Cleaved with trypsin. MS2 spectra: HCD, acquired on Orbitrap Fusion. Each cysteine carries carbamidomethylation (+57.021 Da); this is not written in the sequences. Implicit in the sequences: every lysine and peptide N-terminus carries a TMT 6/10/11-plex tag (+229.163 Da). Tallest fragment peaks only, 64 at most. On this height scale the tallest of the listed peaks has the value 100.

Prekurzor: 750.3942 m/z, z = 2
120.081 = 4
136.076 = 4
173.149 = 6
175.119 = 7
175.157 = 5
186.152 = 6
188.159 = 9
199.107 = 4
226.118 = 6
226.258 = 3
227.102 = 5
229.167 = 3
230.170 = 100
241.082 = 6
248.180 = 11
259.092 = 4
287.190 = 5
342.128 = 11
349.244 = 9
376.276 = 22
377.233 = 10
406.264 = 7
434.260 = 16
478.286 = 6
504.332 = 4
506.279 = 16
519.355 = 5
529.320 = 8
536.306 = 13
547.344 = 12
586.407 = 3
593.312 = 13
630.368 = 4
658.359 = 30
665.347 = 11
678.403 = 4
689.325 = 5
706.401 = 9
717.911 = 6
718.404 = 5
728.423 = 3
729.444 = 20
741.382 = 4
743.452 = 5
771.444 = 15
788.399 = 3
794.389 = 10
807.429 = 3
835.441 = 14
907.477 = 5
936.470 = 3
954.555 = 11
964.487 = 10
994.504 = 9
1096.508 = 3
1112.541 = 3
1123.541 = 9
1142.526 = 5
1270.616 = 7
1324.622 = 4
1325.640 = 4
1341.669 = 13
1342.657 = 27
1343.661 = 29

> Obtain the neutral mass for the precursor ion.
1498.774 Da, the result of (m/z minus 1.00728) times 2.

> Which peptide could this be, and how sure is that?
FESLEECK
Chance of being right: 99%
Also possible: none found

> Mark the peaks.
  230.170 intact tag
  376.276 y1
  506.279 b2
  835.441 b5
  536.306 y2
  593.312 b3
  665.347 y3
  377.233 b1
  964.487 b6
  794.389 y4
  994.504 y6
  706.401 b4
  349.244 a1
  1123.541 y7
  478.286 a2
  907.477 y5
  120.081 imm. F
  741.382 precursor-H2O^2+
  678.403 a4